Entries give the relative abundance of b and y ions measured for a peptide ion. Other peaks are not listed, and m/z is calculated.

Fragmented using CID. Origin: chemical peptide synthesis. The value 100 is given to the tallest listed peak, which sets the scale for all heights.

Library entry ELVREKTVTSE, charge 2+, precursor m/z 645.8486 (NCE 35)
<mz>235.0925</mz><i>10.9</i> y2
<mz>336.1401</mz><i>26.6</i> y3
<mz>428.7480</mz><i>4.7</i> b7(2+)
<mz>478.2822</mz><i>1.6</i> b8(2+)
<mz>498.3035</mz><i>20.3</i> b4
<mz>524.7853</mz><i>14.1</i> y9(2+)
<mz>528.8060</mz><i>17.2</i> b9(2+)
<mz>536.2562</mz><i>9.4</i> y5
<mz>572.3220</mz><i>3.1</i> b10(2+)
<mz>581.3273</mz><i>50.0</i> y10(2+)
<mz>627.3461</mz><i>100.0</i> b5
<mz>664.3512</mz><i>3.1</i> y6
<mz>755.4410</mz><i>46.9</i> b6
<mz>793.3938</mz><i>10.9</i> y7
<mz>856.4887</mz><i>17.2</i> b7
<mz>949.4949</mz><i>4.7</i> y8
<mz>955.5571</mz><i>89.1</i> b8
<mz>1048.5634</mz><i>3.1</i> y9

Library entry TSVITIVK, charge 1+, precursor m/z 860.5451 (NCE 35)
<mz>246.1812</mz><i>2.9</i> y2
<mz>288.1554</mz><i>14.3</i> b3
<mz>359.2653</mz><i>37.1</i> y3
<mz>401.2395</mz><i>37.1</i> b4
<mz>460.3130</mz><i>100.0</i> y4
<mz>502.2871</mz><i>60.0</i> b5
<mz>573.3970</mz><i>48.6</i> y5
<mz>615.3712</mz><i>74.3</i> b6
<mz>672.4655</mz><i>31.4</i> y6
<mz>714.4396</mz><i>65.7</i> b7
<mz>759.4974</mz><i>11.4</i> y7

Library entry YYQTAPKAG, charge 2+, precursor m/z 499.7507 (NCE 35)
<mz>147.0764</mz><i>6.0</i> y2
<mz>272.6581</mz><i>2.0</i> y6(2+)
<mz>275.1714</mz><i>6.0</i> y3
<mz>327.1339</mz><i>76.0</i> b2
<mz>336.6874</mz><i>27.0</i> y7(2+)
<mz>372.2242</mz><i>83.0</i> y4
<mz>418.2191</mz><i>9.0</i> y8(2+)
<mz>426.7162</mz><i>6.0</i> b7(2+)
<mz>443.2613</mz><i>34.0</i> y5
<mz>455.1925</mz><i>36.0</i> b3
<mz>462.2347</mz><i>15.0</i> b8(2+)
<mz>544.3090</mz><i>81.0</i> y6
<mz>556.2402</mz><i>16.0</i> b4
<mz>627.2773</mz><i>41.0</i> b5
<mz>672.3675</mz><i>100.0</i> y7
<mz>724.3301</mz><i>2.0</i> b6
<mz>835.4308</mz><i>7.0</i> y8
<mz>852.4250</mz><i>3.0</i> b7

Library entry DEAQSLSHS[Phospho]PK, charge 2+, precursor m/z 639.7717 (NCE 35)
<mz>244.1656</mz><i>33.0</i> y2
<mz>245.0768</mz><i>34.0</i> b2
<mz>316.1139</mz><i>21.0</i> b3
<mz>411.1639</mz><i>13.0</i> y3
<mz>418.1891</mz><i>1.0</i> y7(2+)
<mz>434.6934</mz><i>1.0</i> b8(2+)
<mz>444.1725</mz><i>10.0</i> b4
<mz>482.2184</mz><i>9.0</i> y8(2+)
<mz>518.1926</mz><i>88.0</i> b9(2+)
<mz>531.2045</mz><i>14.0</i> b5
<mz>548.2228</mz><i>20.0</i> y4
<mz>566.7190</mz><i>4.0</i> b10(2+)
<mz>582.2582</mz><i>100.0</i> y10(2+)
<mz>644.2886</mz><i>1.0</i> b6
<mz>731.3206</mz><i>3.0</i> b7
<mz>748.3389</mz><i>19.0</i> y6
<mz>835.3710</mz><i>71.0</i> y7
<mz>868.3795</mz><i>10.0</i> b8
<mz>1034.4667</mz><i>13.0</i> y9
<mz>1035.3779</mz><i>27.0</i> b9
<mz>1132.4307</mz><i>2.0</i> b10

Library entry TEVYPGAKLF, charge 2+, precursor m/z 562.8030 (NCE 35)
<mz>166.0863</mz><i>3.0</i> y1
<mz>231.0975</mz><i>32.8</i> b2
<mz>268.1656</mz><i>3.0</i> y5(2+)
<mz>279.1703</mz><i>9.0</i> y2
<mz>316.6920</mz><i>1.5</i> y6(2+)
<mz>330.1660</mz><i>41.8</i> b3
<mz>398.2236</mz><i>9.0</i> y7(2+)
<mz>407.2653</mz><i>6.0</i> y3
<mz>423.7214</mz><i>6.0</i> b8(2+)
<mz>447.7578</mz><i>10.4</i> y8(2+)
<mz>478.3024</mz><i>4.5</i> y4
<mz>480.2635</mz><i>29.9</i> b9(2+)
<mz>493.2293</mz><i>40.3</i> b4
<mz>535.3239</mz><i>16.4</i> y5
<mz>590.2820</mz><i>3.0</i> b5
<mz>632.3766</mz><i>100.0</i> y6
<mz>647.3035</mz><i>4.5</i> b6
<mz>718.3406</mz><i>7.5</i> b7
<mz>795.4399</mz><i>49.2</i> y7
<mz>846.4356</mz><i>9.0</i> b8
<mz>894.5084</mz><i>38.8</i> y8
<mz>959.5197</mz><i>14.9</i> b9

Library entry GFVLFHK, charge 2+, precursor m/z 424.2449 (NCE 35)
<mz>147.1128</mz><i>6.0</i> y1
<mz>205.0972</mz><i>48.0</i> b2
<mz>284.1717</mz><i>6.0</i> y2
<mz>304.1656</mz><i>41.0</i> b3
<mz>322.2000</mz><i>50.0</i> y5(2+)
<mz>395.7342</mz><i>7.0</i> y6(2+)
<mz>417.2496</mz><i>5.0</i> b4
<mz>431.2401</mz><i>26.0</i> y3
<mz>544.3242</mz><i>100.0</i> y4
<mz>564.3181</mz><i>3.0</i> b5
<mz>643.3926</mz><i>94.0</i> y5
<mz>701.3770</mz><i>16.0</i> b6

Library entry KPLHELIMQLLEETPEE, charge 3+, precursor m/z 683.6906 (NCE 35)
<mz>374.1558</mz><i>20.0</i> y3
<mz>416.2580</mz><i>2.0</i> b7(2+)
<mz>475.2035</mz><i>3.0</i> y4
<mz>476.2980</mz><i>1.0</i> b4
<mz>481.7782</mz><i>2.0</i> b8(2+)
<mz>545.8075</mz><i>3.0</i> b9(2+)
<mz>602.3495</mz><i>10.0</i> b10(2+)
<mz>604.2460</mz><i>2.0</i> y5
<mz>605.3406</mz><i>1.0</i> b5
<mz>658.8916</mz><i>15.0</i> b11(2+)
<mz>723.4129</mz><i>7.0</i> b12(2+)
<mz>733.2886</mz><i>4.0</i> y6
<mz>787.9342</mz><i>13.0</i> b13(2+)
<mz>831.5087</mz><i>2.0</i> b7
<mz>838.4580</mz><i>100.0</i> b14(2+)
<mz>846.3727</mz><i>4.0</i> y7
<mz>855.9164</mz><i>1.0</i> y14(2+)
<mz>886.9844</mz><i>4.0</i> b15(2+)
<mz>912.4584</mz><i>1.0</i> y15(2+)
<mz>951.5057</mz><i>66.0</i> b16(2+)
<mz>959.4568</mz><i>2.0</i> y8
<mz>960.9848</mz><i>3.0</i> y16(2+)
<mz>962.5492</mz><i>1.0</i> b8

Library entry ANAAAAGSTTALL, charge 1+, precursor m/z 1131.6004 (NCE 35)
<mz>470.2358</mz><i>2.0</i> b6
<mz>527.2573</mz><i>1.0</i> b7
<mz>605.3505</mz><i>4.0</i> y6
<mz>614.2892</mz><i>3.0</i> b8
<mz>662.3719</mz><i>6.0</i> y7
<mz>715.3369</mz><i>5.0</i> b9
<mz>733.4091</mz><i>8.0</i> y8
<mz>804.4462</mz><i>6.0</i> y9
<mz>816.3846</mz><i>11.0</i> b10
<mz>875.4833</mz><i>2.0</i> y10
<mz>887.4218</mz><i>43.0</i> b11
<mz>946.5204</mz><i>7.0</i> y11
<mz>1000.5058</mz><i>100.0</i> b12
<mz>1060.5634</mz><i>2.0</i> y12

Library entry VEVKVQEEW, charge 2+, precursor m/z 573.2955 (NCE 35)
<mz>205.0972</mz><i>37.0</i> y1
<mz>228.6445</mz><i>5.0</i> b4(2+)
<mz>229.1183</mz><i>36.0</i> b2
<mz>328.1867</mz><i>13.0</i> b3
<mz>334.1397</mz><i>7.0</i> y2
<mz>406.7292</mz><i>1.0</i> b7(2+)
<mz>456.2816</mz><i>10.0</i> b4
<mz>459.2400</mz><i>2.0</i> y7(2+)
<mz>463.1823</mz><i>13.0</i> y3
<mz>471.2505</mz><i>19.0</i> b8(2+)
<mz>523.7613</mz><i>4.0</i> y8(2+)
<mz>555.3501</mz><i>38.0</i> b5
<mz>591.2409</mz><i>7.0</i> y4
<mz>683.4086</mz><i>33.0</i> b6
<mz>690.3093</mz><i>16.0</i> y5
<mz>812.4512</mz><i>27.0</i> b7
<mz>818.4043</mz><i>23.0</i> y6
<mz>917.4727</mz><i>67.0</i> y7
<mz>941.4938</mz><i>100.0</i> b8
<mz>1046.5153</mz><i>3.0</i> y8

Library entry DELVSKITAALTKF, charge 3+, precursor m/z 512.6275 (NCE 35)
<mz>166.0863</mz><i>8.5</i> y1
<mz>245.0768</mz><i>6.8</i> b2
<mz>290.1787</mz><i>1.7</i> y5(2+)
<mz>294.1812</mz><i>6.8</i> y2
<mz>325.6972</mz><i>3.4</i> y6(2+)
<mz>358.1609</mz><i>6.8</i> b3
<mz>376.2211</mz><i>10.2</i> y7(2+)
<mz>393.2238</mz><i>3.4</i> b7(2+)
<mz>395.2289</mz><i>10.2</i> y3
<mz>432.7631</mz><i>3.4</i> y8(2+)
<mz>443.7477</mz><i>5.1</i> b8(2+)
<mz>457.2293</mz><i>13.6</i> b4
<mz>479.2662</mz><i>5.1</i> b9(2+)
<mz>496.8106</mz><i>8.5</i> y9(2+)
<mz>540.3266</mz><i>16.9</i> y10(2+)
<mz>571.3268</mz><i>10.2</i> b11(2+)
<mz>579.3501</mz><i>13.6</i> y5
<mz>589.8608</mz><i>27.1</i> y11(2+)
<mz>621.8506</mz><i>6.8</i> b12(2+)
<mz>646.4028</mz><i>20.3</i> y12(2+)
<mz>650.3872</mz><i>6.8</i> y6
<mz>672.3563</mz><i>3.4</i> b6
<mz>685.8981</mz><i>100.0</i> b13(2+)
<mz>751.4349</mz><i>3.4</i> y7
<mz>785.4404</mz><i>3.4</i> b7
<mz>886.4880</mz><i>3.4</i> b8
<mz>957.5251</mz><i>3.4</i> b9
<mz>1028.5623</mz><i>5.1</i> b10
<mz>1141.6464</mz><i>3.4</i> b11
<mz>1242.6940</mz><i>3.4</i> b12